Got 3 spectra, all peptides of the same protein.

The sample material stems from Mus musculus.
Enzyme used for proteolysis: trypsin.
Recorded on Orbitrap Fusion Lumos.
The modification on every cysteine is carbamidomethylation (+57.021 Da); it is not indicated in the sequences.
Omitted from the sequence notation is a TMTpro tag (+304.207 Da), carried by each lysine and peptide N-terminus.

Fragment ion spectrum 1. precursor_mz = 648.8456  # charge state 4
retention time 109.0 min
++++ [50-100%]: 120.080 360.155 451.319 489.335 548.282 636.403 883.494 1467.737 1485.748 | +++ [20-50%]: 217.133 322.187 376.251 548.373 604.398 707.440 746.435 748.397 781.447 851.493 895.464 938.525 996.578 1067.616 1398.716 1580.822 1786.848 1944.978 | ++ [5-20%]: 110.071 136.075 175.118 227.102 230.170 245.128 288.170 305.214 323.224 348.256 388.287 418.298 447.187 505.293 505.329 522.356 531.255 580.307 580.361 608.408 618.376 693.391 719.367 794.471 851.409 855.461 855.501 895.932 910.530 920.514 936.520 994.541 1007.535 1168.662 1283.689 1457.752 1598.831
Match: AELQHIATDDSLVFTVPEFR
Match probability: 0.99
Fragment ions:
- b_5, 883.494
- b_11-H2O, 1467.737
- y_4, 548.282
- imm F, 120.080
- b_11, 1485.748
- b_1, 376.251
- b_4, 746.435
- b_10, 1398.716
- y_7, 895.464
- y_6, 748.397
- b_7, 1067.616
- b_6, 996.578
- b_12-H2O, 1580.822
- y_2, 322.187
- cleaved tag, 305.214
- imm H, 110.071
- y_1, 175.118
- b_9, 1283.689
- PE internal, 227.102
- y_4-NH3, 531.255
- y_8, 994.541
- b_12, 1598.831
- a_5, 855.501
- b_3, 618.376
- b_8, 1168.662
- a_11, 1457.752
- b_2, 505.293
- a_1, 348.256

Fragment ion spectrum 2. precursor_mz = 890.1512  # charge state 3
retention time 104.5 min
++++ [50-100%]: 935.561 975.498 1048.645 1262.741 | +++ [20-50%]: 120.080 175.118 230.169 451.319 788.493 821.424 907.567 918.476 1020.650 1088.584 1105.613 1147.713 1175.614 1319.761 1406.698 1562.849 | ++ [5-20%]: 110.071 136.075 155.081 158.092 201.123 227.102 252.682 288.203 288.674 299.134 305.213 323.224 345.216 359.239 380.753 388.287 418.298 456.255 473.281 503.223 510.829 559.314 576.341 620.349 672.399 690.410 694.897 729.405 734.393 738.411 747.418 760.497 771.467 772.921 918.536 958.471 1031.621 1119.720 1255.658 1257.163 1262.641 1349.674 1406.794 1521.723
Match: RDIVFLVDGSSSLGPSNFNAIR
Match probability: 0.99
Fragment ions:
- y_9, 975.498
- b_8, 1262.741
- b_6, 1048.645
- b_5, 935.561
- a_5, 907.567
- y_8, 918.476
- y_1, 175.118
- y_14, 1406.698
- b_7, 1147.713
- y_10, 1088.584
- y_11, 1175.614
- a_6, 1020.650
- imm F, 120.080
- b_4, 788.493
- y_7, 821.424
- b_12-H2O, 1562.849
- b_9, 1319.761
- y_15, 1521.723
- b_10, 1406.794
- b_2 2+, 288.674
- y_12, 1262.641
- b_3-NH3, 672.399
- y_6, 734.393
- y_5, 620.349
- b_11-H2O 2+, 738.411
- b_2-NH3, 559.314
- b_4-NH3, 771.467
- b_5-NH3, 918.536
- y_4, 473.281
- b_10-H2O 2+, 694.897
- b_6-NH3, 1031.621
- cleaved tag, 305.213
- b_2, 576.341
- y_3, 359.239
- y_4-NH3, 456.255
- y_9-NH3, 958.471
- y_2, 288.203
- y_1-NH3, 158.092
- SL internal, 201.123
- a_4, 760.497
- a_7, 1119.720
- b_3 2+, 345.216
- y_13, 1349.674
- b_11 2+, 747.418
- GP internal, 155.081
- PSN internal, 299.134

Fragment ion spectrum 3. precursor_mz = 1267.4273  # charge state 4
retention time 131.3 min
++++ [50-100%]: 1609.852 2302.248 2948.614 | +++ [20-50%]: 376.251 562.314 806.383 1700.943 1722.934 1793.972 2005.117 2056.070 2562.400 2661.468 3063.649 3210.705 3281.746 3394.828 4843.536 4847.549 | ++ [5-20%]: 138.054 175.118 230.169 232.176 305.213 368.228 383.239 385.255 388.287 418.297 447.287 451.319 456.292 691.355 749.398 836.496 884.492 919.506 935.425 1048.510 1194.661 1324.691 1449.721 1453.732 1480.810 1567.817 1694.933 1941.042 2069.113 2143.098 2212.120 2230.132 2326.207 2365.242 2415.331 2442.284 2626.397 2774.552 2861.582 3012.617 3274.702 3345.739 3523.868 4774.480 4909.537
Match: AADEDELKEIAFDSSLVFIPAEFRPAPLQNM[Oxidation]LPSLMAPLR
Match probability: 0.95
Fragment ions:
- b_9, 1609.852
- b_10, 1722.934
- b_11, 1793.972
- b_5, 806.383
- b_3, 562.314
- y_16-CH4SO, 1700.943
- b_13, 2056.070
- b_1, 376.251
- b_6, 935.425
- y_1, 175.118
- cleaved tag, 305.213
- b_8, 1480.810
- b_7, 1048.510
- b_15-H2O, 2212.120
- a_10, 1694.933
- y_21, 2365.242
- b_17, 2442.284
- b_16-NH3, 2326.207
- y_3-NH3, 368.228
- b_15, 2230.132
- y_4, 456.292
- y_3, 385.255
- b_14, 2143.098
- b_12, 1941.042
- b_2, 447.287
- b_4, 691.355
- y_8, 884.492
- y_11-CH4SO, 1194.661

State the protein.
Collagen alpha-3(VI) chain (Col6a3, E9PWQ3).